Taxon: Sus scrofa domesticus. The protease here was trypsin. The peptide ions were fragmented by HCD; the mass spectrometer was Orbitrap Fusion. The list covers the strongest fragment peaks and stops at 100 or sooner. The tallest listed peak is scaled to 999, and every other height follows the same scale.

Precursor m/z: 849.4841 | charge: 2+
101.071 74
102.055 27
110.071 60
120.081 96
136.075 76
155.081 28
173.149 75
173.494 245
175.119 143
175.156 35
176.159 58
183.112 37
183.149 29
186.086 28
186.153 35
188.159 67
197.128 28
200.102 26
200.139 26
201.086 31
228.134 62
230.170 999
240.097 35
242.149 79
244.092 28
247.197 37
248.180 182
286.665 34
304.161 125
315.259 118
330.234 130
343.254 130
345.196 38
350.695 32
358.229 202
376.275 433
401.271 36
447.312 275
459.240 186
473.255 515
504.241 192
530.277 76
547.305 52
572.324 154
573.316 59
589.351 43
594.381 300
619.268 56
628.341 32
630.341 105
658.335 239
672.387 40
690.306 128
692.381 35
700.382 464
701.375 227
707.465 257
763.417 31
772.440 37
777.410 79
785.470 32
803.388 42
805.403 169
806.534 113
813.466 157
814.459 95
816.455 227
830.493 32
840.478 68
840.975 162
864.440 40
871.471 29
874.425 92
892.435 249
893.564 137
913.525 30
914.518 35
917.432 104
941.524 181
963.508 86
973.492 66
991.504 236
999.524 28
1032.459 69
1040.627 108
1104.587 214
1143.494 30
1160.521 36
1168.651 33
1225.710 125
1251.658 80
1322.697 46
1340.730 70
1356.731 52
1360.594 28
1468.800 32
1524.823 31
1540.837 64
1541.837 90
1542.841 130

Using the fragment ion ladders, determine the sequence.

Precursor at m/z 849.4841 and 2+, hence neutral mass 1696.954 Da.

The y ions, taken from the C-terminus, build up from water plus a proton (19.018):
y1 376.275: +357.257 = K(+229.16)
y2 447.312: +71.037 = A
y3 594.381: +147.069 = F
y4 707.465: +113.084 = L/I
y5 806.534: +99.069 = V
y6 893.564: +87.030 = S
y7 1040.627: +147.063 = F
y9 1225.710: +185.083 = perhaps A + N, or G + Q (order unknown)
y10 1340.730: +115.020 = D
From: last y ion; to: whole peptide (MH+); difference: 357.23 = Q with the terminal +229.16

b series, N-terminal residue first, counted from a proton (1.007):
b1 358.229: +357.222 = Q with the terminal +229.16
b2 473.255: +115.026 = D
b3 530.277: +57.022 = G
b4 658.335: +128.058 = Q
b5 805.403: +147.068 = F
b6 892.435: +87.032 = S
b7 991.504: +99.069 = V
b8 1104.587: +113.083 = L/I
b9 1251.658: +147.071 = F
b10 1322.697: +71.039 = A
Last b -> MH+ - H2O (whole peptide): 357.25 = K(+229.16)

The match is [+229.1629]-QDGQFSVLFAK[+229.1629] (calculated mass 1696.955 Da). The masses do not tell L from I, so that choice is not read from the ladders.

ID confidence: very strong
Fragment annotation:
Q immonium	101.071
F immonium	120.081
whole tag	230.170
a1	330.234
b1	358.229
y1	376.275
y2	447.312
b2	473.255
b3	530.277
y3	594.381
a4	630.341
b4	658.335
y4	707.465
a5	777.410
b5	805.403
y5	806.534
prec-H2O++	840.478
prec-NH3++	840.975
a6	864.440
b6-H2O	874.425
b6	892.435
y6	893.564
a7	963.508
b7-H2O	973.492
b7	991.504
y7	1040.627
b8	1104.587
y9	1225.710
b9	1251.658
b10	1322.697
y10	1340.730